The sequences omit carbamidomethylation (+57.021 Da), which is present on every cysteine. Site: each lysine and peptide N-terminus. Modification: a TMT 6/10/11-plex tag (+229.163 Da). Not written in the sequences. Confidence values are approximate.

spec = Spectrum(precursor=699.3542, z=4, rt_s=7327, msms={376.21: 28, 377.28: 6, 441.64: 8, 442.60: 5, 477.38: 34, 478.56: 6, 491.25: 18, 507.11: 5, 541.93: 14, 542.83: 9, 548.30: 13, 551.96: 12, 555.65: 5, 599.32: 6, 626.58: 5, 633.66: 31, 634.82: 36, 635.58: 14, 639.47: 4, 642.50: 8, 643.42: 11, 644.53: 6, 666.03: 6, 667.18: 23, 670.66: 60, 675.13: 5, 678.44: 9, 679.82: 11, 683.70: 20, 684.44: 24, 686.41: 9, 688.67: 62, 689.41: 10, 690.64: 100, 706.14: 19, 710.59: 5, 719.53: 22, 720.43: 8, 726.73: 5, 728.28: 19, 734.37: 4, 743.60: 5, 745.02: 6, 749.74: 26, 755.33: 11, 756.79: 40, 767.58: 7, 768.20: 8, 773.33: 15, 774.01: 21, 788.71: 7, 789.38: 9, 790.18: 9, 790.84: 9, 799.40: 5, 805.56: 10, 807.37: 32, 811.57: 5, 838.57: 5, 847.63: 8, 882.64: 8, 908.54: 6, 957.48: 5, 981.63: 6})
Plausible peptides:
#1 QADVPAAVTDAAATT(ph)PAAEDAATK (confidence 85%)
#2 QADVPAAVTDAAAT(ph)TPAAEDAATK (confidence 15%)
PTMs: phosphorylation on T15; Calculated monoisotopic mass: 2793.3839 Da; Mass error: +1.3 ppm; Explained intensity: 28%; Bond coverage: 12 of 23; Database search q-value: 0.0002; Protein: Neuromodulin (Gap43, P06837); Location: 158-181; Species: Mus musculus; Measured neutral mass: 2793.388 Da; Order not fixed by the main ion series: Q1-V4, P5-A6, A7-V8, T9-D10, P16-E19, D20-A21
Fragment assignments under the best match:
376.21 y1
377.28 y1 iso1
477.38 y2
478.56 y2 iso1
548.30 y3
551.96 y9 2+
643.42 b4
644.53 b4 iso1
670.66 b12 2+
706.14 b13 2+
728.28 y12 2+
734.37 y5
756.79 b14 2+
799.40 y14 2+
811.57 b6
981.63 b8

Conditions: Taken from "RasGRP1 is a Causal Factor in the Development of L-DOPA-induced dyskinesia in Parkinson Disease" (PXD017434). The origin of the sample is Mus musculus. Conditions of this sample: material: striatum; treatment: L-DOPA; extract: phosphopeptide enrichment (Fe-NTA). Digestion of the proteins employed trypsin. MS2 spectra: CID, acquired on Orbitrap Fusion. Fragment masses are of low resolution, good to about 0.5 m/z.